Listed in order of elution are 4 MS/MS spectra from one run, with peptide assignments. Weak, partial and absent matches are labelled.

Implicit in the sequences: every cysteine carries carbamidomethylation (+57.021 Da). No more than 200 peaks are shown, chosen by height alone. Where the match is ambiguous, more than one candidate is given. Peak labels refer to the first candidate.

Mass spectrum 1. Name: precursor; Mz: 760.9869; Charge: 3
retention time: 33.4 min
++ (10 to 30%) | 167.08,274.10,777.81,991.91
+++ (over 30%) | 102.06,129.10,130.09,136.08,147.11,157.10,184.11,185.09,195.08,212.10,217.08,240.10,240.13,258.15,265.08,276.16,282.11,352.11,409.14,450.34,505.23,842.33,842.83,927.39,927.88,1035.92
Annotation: y1 +K at 147.11, y2 +E at 276.16, y4 +ND at 505.23, y12++ at 777.81, y13++ +E at 842.33, y15++ +GL at 927.39, y16++ +E at 991.91, b2 +NP at 212.10, y1-H2O at 129.10, y1-NH3 at 130.09, y2-H2O at 258.15, b2-NH3 at 195.08, b3-NH3 at 282.11, a2 at 184.11, internal PS-CO at 157.10, internal PS-H2O at 167.08, internal PS at 185.09, internal SE at 217.08, internal SEG at 274.10, Imm-E at 102.06, Imm-Y at 136.08, y13++ isotope at 842.83, y15++ isotope at 927.88
Proposed sequence: NPSEGLEENYCRN[Deamidated]PDNDEK
Est. probability: 0.45
Next best: NPSEGLEEN[Deamidated]YCRNPDNDEK, 0.35

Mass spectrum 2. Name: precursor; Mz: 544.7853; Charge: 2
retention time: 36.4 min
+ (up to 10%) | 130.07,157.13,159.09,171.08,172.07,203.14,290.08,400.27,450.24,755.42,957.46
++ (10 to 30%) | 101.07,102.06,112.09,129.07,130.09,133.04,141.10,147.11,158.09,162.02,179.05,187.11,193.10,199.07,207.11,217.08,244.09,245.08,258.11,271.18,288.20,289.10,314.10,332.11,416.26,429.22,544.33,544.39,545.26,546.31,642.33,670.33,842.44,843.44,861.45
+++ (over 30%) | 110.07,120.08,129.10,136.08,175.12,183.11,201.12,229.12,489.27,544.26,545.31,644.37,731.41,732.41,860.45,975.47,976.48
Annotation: y1 +R at 175.12, y2 +L at 288.20, y4 +GA at 416.26, y7 +DSL at 731.41, y8 +E at 860.45, y9 +D at 975.47, b2 +LD at 229.12, y1-NH3 at 158.09, y2-NH3 at 271.18, y8-H2O at 842.44, y9-H2O at 957.46, a2 at 201.12, internal GA-CO at 101.07, internal GA at 129.07, internal DE-CO at 217.08, internal DE at 245.08, internal EDS-H2O at 314.10, internal EDS at 332.11, Imm-E at 102.06, Imm-R-NH3 at 112.09, y7 isotope at 732.41, y8-H2O isotope at 843.44, y8 isotope at 861.45, y9 isotope at 976.48
Proposed sequence: LDEDSLGALR
Est. probability: 0.98

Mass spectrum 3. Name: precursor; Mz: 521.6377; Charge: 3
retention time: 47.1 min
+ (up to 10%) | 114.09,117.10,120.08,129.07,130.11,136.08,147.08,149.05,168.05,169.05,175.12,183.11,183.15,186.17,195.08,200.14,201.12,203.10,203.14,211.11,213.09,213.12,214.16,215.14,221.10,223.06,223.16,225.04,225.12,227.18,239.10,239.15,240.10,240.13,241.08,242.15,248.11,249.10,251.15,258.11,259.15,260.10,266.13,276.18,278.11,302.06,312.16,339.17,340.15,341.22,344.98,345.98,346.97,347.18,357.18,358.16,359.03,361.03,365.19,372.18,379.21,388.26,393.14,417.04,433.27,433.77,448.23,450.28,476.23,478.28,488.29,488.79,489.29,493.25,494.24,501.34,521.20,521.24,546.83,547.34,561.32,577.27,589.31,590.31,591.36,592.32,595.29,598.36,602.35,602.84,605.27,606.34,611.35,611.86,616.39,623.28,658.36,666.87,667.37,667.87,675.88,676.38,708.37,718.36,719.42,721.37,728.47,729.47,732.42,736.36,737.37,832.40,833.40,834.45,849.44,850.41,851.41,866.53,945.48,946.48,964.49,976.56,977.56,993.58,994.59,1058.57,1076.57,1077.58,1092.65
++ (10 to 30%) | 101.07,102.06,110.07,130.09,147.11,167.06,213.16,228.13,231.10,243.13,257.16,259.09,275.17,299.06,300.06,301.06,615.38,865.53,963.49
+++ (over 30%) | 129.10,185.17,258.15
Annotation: y1 +K at 147.11, y2 +Q at 275.17, y3 +L at 388.26, y4 +L at 501.34, y5 +N at 615.38, y6 +I at 728.47, y7 +H at 865.53, y7++ at 433.27, y8 +Q at 993.58, y9 +V at 1092.65, y9++ at 546.83, y10++ +Q[Deamidated] at 611.35, y11++ +E at 675.88, y12++ +I at 732.42, b2 +VI at 213.16, y1-H2O at 129.10, y1-NH3 at 130.09, y2-H2O at 257.16, y2-NH3 at 258.15, y5-NH3 at 598.36, y8-NH3 at 976.56, y11-H2O++ at 666.87, a2 at 185.17, internal EQ[Deamidated]V-H2O at 340.15, internal INL at 341.22, internal Q[Deamidated]VQ at 357.18, internal EQ[Deamidated]V at 358.16, internal VQH at 365.19, internal IEQ[Deamidated] at 372.18, internal QHI at 379.21, internal VQHI at 478.28, internal QHIN at 493.25, internal Q[Deamidated]VQH at 494.24, Imm-Q at 101.07, Imm-E at 102.06, Imm-H at 110.07, y1-H2O isotope at 130.11, a2 isotope at 186.17, b2 isotope at 214.16, y2-NH3 isotope at 259.15, y2 isotope at 276.18, y7++ isotope at 433.77, y9++ isotope at 547.34, y10++ isotope at 611.86, y5 isotope at 616.39, y11-H2O++ isotope at 667.37, y11-H2O++ 2nd isotope at 667.87, y11++ isotope at 676.38, y6 isotope at 729.47, y7 isotope at 866.53, y8 isotope at 994.59
Proposed sequence: VIEQ[Deamidated]VQHINLLQK
Est. probability: 0.95

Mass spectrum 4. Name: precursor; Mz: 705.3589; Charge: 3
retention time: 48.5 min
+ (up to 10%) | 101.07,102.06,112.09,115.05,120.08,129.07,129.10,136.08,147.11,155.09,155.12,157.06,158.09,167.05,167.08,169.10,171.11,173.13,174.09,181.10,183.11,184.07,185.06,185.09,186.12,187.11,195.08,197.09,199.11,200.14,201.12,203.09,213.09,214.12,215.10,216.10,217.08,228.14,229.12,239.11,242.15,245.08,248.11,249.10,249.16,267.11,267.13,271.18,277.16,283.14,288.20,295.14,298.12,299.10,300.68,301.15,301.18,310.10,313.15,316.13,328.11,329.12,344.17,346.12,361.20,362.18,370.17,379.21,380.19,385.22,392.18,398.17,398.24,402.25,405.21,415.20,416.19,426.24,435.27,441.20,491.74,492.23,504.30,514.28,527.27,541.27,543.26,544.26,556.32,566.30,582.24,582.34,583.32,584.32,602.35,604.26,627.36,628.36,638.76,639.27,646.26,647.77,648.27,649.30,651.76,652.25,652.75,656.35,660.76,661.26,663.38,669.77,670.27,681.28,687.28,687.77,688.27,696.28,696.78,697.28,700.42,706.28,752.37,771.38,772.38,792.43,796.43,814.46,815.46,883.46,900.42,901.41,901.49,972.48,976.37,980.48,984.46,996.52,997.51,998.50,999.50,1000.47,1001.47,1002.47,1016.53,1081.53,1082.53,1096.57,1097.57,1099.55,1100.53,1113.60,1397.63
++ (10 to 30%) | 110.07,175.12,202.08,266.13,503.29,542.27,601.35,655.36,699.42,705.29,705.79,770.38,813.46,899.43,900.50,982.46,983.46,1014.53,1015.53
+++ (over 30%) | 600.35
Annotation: y1 +R at 175.12, y2 +I at 288.20, y3 +N at 402.25, y4 +T at 503.29, y5 +P at 600.35, y5++ at 300.68, y6 +V at 699.42, y7 +N at 813.46, y8 +S at 900.50, y9 +N at 1014.53, y10 +V at 1113.60, b2 +HQ at 266.13, b3 +L at 379.21, b4 +Y at 542.27, b5 +I at 655.36, b6 +D at 770.38, b7 +E at 899.43, b8 +T at 1000.47, b9 +V at 1099.55, y1-NH3 at 158.09, y2-NH3 at 271.18, y3-NH3 at 385.22, y5-H2O at 582.34, y5-NH3 at 583.32, y7-NH3 at 796.43, y8-NH3 at 883.46, y9-H2O at 996.52, y9-NH3 at 997.51, y10-NH3 at 1096.57, b2-H2O at 248.11, b2-NH3 at 249.10, b3-H2O at 361.20, b3-NH3 at 362.18, b6-H2O at 752.37, b8-H2O at 982.46, b8-H2O++ at 491.74, b8-NH3++ at 492.23, b9-H2O at 1081.53, b9-H2O++ at 541.27, b12-NH3 at 1397.63, a4 at 514.28, a5 at 627.36, a8 at 972.48, internal PT-CO at 171.11, internal TV-CO at 173.13, internal NS-CO at 174.09, internal PT-H2O at 181.10, internal TV-H2O at 183.11, internal NS-H2O at 184.07, internal VN-CO at 186.12, internal PT at 199.11, internal NI-CO at 200.14, internal TV at 201.12, internal NS at 202.08, internal VN at 214.12, internal TN at 216.10, internal DE-CO at 217.08, internal NI at 228.14, internal ID at 229.12, internal QL at 242.15, internal DE at 245.08, internal LY-CO at 249.16, internal LY at 277.16, internal VNS-H2O at 283.14, internal PTN-H2O at 295.14, internal NSN-H2O at 298.12, internal VNS at 301.15, internal PTN at 313.15, internal NSN at 316.13, internal DET-H2O at 328.11, internal DET at 346.12, internal YID at 392.18, internal QLY at 405.21, internal VNSN at 415.20, internal PTNI at 426.24, Imm-Q at 101.07, Imm-E at 102.06, Imm-H at 110.07, Imm-R-NH3 at 112.09, Imm-Y at 136.08, internal NS isotope at 203.09, b2 isotope at 267.13, y5++ isotope at 301.18, internal DET-H2O isotope at 329.12, y4 isotope at 504.30, y5-NH3 isotope at 584.32, y5 isotope at 601.35, y5 2nd isotope at 602.35, y6 isotope at 700.42, y7 isotope at 814.46, y7 2nd isotope at 815.46, y8 isotope at 901.49, b8-H2O isotope at 983.46, b8-H2O 2nd isotope at 984.46, b8 isotope at 1001.47, b8 2nd isotope at 1002.47, b9-H2O isotope at 1082.53, y10-NH3 isotope at 1097.57
Proposed sequence: HQLYIDETVNSNVPTNIR as its M+1 isotope
Est. probability: 0.75

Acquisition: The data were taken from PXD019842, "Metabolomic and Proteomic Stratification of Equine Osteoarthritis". Sampled organism(s): Equus caballus. Sample conditions: material: synovial fluid; extract: ProteoMiner depleted. Digestion: trypsin. Spectra were acquired on Q Exactive.